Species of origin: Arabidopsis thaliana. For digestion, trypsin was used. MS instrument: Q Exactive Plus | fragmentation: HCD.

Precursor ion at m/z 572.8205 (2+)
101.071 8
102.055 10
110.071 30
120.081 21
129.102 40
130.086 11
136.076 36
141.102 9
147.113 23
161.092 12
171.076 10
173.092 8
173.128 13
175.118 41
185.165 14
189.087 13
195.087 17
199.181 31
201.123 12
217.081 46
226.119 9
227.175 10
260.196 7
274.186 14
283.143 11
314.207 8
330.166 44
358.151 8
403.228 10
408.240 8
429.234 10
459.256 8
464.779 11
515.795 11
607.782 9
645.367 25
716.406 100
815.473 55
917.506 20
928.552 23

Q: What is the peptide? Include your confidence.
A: TDLVAK[GG]EVR - 0.99

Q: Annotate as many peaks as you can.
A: 102.06 -> Imm-E, 175.12 -> y1+, 189.09 -> a2+, 217.08 -> b2+, 274.19 -> y2+, 330.17 -> b3+, 403.23 -> y3+, 408.24 -> y6++, 429.23 -> b4+, 464.78 -> y7++, 645.37 -> y4+, 716.41 -> y5+, 815.47 -> y6+, 928.55 -> y7+

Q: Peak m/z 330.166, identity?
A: The peak at m/z 330.166 comes from b3+, that is, the first 3 residues (TDL), charge 1+.

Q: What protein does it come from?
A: (thale cress) hypothetical protein (At2g25190, A0A178VT25), residues 86 to 94; number of other genes with the same peptide: 1.